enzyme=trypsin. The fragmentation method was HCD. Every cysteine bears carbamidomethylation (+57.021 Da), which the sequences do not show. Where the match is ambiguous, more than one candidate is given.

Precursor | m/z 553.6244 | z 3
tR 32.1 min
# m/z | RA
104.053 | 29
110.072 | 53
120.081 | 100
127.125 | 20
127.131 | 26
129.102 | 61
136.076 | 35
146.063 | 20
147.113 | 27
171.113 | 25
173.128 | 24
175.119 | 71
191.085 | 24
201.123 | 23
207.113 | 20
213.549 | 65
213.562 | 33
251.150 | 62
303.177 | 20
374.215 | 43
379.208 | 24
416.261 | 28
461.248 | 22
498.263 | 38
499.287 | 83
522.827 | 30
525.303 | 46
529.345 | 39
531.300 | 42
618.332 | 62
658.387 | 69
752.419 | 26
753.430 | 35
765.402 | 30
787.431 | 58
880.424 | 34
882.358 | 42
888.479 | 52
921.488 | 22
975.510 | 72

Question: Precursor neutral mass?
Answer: M = (m/z − 1.00728) × 3 = 1657.851 Da.

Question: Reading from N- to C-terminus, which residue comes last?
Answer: Lysine (K).

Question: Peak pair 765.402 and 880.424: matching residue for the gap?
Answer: Gap of 115.022 observed, consistent with residue mass 115.027 for aspartate (D).

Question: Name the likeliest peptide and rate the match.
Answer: LHQLSSIDFSGGNRK
Conf.: 0.99
Alternative assignments: none in contention

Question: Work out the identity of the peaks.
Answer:
m/z 120.081: Imm-F
m/z 975.510: y9-H2O
m/z 251.150: b2
m/z 618.332: y6
m/z 129.102: y1-H2O
m/z 110.072: Imm-H
m/z 531.300: y5
m/z 880.424: y8
m/z 765.402: y7
m/z 147.113: y1
m/z 379.208: b3

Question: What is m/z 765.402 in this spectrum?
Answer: The ion observed at m/z 765.402 is y7. It represents the last 7 residues (FSGGNRK), charge 1+.

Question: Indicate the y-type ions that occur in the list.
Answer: y1, y5, y6, y7 and y8.

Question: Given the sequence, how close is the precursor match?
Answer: Theoretical m/z = 553.6251, thus error = -1.4 ppm.